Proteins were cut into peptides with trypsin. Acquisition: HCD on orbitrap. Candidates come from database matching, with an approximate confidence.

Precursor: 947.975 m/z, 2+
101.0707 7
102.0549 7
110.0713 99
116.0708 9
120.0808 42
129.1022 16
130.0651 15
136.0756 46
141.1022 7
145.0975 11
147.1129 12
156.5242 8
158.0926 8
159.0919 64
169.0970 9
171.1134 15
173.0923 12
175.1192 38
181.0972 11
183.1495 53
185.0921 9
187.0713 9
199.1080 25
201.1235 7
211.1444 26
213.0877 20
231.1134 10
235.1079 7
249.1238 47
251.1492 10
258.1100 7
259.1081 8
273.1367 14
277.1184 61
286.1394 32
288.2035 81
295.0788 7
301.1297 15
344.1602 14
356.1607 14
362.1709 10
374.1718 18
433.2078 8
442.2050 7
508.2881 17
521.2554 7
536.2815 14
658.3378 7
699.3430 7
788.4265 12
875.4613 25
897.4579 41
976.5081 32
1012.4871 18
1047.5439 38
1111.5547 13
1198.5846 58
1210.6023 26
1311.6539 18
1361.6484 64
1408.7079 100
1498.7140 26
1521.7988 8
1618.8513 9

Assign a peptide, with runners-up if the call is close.
* EFPLPTYATSGSAGLDLR (high, 90%)

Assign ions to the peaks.
y14 (1408.7079), y2 (288.2035), b14-H2O (1361.6484), b2 (277.1184), internal-PL-CO (183.1495), a2 (249.1238), immonium Y (136.0756), immonium F (120.0808), y11 (1047.5439), y1 (175.1192), internal-GLD (286.1394), y10 (976.5081), internal-PL (211.1444), y12 (1210.6023), y9 (875.4613), internal-PT (199.1080), b3 (374.1718), y13 (1311.6539), internal-GL (171.1134), b3-H2O (356.1607), internal-PTY-H2O (344.1602), internal-AT (173.0923), y8 (788.4265), internal-PT-H2O (181.0972), internal-AT-CO (145.0975), internal-PTY (362.1709), y16 (1618.8513), y15 (1521.7988), internal-PTYA (433.2078), y1-NH3 (158.0926), b2-H2O (259.1081), internal-YA (235.1079), a1 (102.0549)

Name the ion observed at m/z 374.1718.
m/z 374.1718 represents b3, namely the first 3 residues (EFP), charge 1+.

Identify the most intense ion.
m/z: 1408.7079 | Ion: y14 | Description: the last 14 residues (PTYATSGSAGLDLR), charge 1+

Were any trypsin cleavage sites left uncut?
Missed sites: 0.